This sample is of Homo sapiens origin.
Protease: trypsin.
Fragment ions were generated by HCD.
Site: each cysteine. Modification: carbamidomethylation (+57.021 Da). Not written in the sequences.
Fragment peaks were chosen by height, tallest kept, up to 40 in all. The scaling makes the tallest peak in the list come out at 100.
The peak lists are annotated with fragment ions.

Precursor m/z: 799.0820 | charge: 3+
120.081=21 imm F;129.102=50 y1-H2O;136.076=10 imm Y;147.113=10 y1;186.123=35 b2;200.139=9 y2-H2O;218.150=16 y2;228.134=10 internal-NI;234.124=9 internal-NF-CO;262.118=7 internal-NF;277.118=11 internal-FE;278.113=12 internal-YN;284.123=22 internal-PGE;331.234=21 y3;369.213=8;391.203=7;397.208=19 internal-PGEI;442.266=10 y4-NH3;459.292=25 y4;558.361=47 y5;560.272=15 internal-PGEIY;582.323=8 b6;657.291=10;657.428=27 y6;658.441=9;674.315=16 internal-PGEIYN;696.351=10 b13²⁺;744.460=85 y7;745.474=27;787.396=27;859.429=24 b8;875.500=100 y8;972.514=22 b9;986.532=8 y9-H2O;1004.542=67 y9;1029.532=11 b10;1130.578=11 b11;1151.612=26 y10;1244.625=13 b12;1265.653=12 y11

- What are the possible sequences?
  GKPGEIYNIGTNFEMSVVQLAK (high, 99%)

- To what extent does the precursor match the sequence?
  The calculated m/z comes out at 799.0824, for an error of -0.5 ppm.

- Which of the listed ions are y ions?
  y1, y2, y3, y4, y5, y6, y7, y8, y9, y10 and y11.